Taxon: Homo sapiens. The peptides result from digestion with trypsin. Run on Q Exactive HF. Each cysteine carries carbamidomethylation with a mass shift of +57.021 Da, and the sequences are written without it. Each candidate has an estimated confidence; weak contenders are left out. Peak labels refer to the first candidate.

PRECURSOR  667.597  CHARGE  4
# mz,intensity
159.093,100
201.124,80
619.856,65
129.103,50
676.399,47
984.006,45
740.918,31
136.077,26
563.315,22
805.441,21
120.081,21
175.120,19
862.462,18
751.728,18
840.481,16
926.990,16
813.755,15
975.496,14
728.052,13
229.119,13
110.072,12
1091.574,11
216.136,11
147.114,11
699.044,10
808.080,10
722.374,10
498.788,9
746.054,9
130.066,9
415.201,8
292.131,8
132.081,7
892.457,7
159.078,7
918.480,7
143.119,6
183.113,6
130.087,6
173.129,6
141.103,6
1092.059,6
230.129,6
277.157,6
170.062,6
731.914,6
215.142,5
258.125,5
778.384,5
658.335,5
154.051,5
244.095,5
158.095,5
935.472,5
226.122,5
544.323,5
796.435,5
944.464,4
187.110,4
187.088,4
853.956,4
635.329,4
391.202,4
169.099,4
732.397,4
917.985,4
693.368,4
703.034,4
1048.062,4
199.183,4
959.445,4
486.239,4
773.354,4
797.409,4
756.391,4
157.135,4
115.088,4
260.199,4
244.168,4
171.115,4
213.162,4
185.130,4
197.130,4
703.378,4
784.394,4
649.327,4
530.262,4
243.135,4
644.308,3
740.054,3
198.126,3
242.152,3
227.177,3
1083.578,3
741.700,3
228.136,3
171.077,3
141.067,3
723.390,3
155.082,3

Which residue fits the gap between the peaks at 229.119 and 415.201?
A residue mass of 186.079, that of tryptophan (W), matches the observed gap of 186.082.

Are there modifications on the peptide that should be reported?
The answer is no.

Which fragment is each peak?
175.120 = y1 +R | 544.323 = y5 | 840.481 = y8 +PAQ | 498.788 = y9(2+) +R | 563.315 = y10(2+) +E | 619.856 = y11(2+) +L | 676.399 = y12(2+) +I | 740.918 = y13(2+) +E | 805.441 = y14(2+) +E | 862.462 = y15(2+) +N | 926.990 = y16(2+) +E | 984.006 = y17(2+) +N | 1048.062 = y18(2+) +K | 699.044 = y18(3+) | 1091.574 = y19(2+) +S | 728.052 = y19(3+) | 751.728 = y20(3+) +A | 813.755 = y21(3+) +W | 229.119 = b2 +DL | 415.201 = b3 +W | 486.239 = b4 +A | 944.464 = b8 | 808.080 = b21(3+) | 158.095 = y1-NH3 | 731.914 = y13-H2O(2+) | 796.435 = y14-H2O(2+) | 853.956 = y15-NH3(2+) | 917.985 = y16-H2O(2+) | 918.480 = y16-NH3(2+) | 975.496 = y17-NH3(2+) | 797.409 = b7-H2O | 201.124 = a2 | 141.067 = int(AS-H2O) | 141.103 = int(PA-CO) | 157.135 = int(LA-CO) | 159.078 = int(AS) | 169.099 = int(PA) | 185.130 = int(LA) | 198.126 = int(SK-H2O) | 199.183 = int(IL-CO) | 215.142 = int(EI-CO) | 216.136 = int(SK) | 227.177 = int(IL) | 230.129 = int(WA-CO) | 242.152 = int(QL) | 243.135 = int(EI) | 244.095 = int(NE) | 258.125 = int(WA) | 159.093 = imm(W)

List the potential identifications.
DLWASKNENEEILERPAQLANAR
Confidence: 99%

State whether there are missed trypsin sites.
n = 1; after K6.

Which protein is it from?
LIM domain and actin-binding protein 1 (LIMA1, Q9UHB6), residues 463 to 485.